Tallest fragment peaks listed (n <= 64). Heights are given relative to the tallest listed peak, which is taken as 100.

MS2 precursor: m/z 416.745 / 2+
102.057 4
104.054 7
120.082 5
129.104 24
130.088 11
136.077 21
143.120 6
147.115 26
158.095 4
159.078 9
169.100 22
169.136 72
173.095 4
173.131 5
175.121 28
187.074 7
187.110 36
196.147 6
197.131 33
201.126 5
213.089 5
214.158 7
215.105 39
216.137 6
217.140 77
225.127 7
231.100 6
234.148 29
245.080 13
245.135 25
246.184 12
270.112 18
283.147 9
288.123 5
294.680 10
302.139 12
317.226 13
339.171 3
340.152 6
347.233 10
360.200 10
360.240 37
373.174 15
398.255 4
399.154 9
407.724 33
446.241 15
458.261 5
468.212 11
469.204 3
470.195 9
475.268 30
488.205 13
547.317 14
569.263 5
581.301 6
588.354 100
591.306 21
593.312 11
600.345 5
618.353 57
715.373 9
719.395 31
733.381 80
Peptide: LMLDGKR (0.95)
Modified residues: none
Molecular formula: C35H65N11O10S
Monoisotopic mass: 831.4637 Da
Explained intensity: 30%
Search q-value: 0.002
Taxon: Leuconostoc gelidum
Observed mass: 831.475 Da
Peak identities:
104.054	immonium M
158.095	y1-NH3+
175.121	y1+
217.140	a2+
245.135	b2+
294.680	y5++
360.200	y6++
360.240	y3+
475.268	y4+
588.354	y5+
719.395	y6+

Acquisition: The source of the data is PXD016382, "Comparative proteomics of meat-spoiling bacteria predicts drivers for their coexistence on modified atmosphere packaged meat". Recorded for this sample: material: bacterial cells; medium: meat simulation medium; time: exponential growth phase. The digesting enzyme was trypsin. Fragmentation: HCD; instrument: Q Exactive HF-X.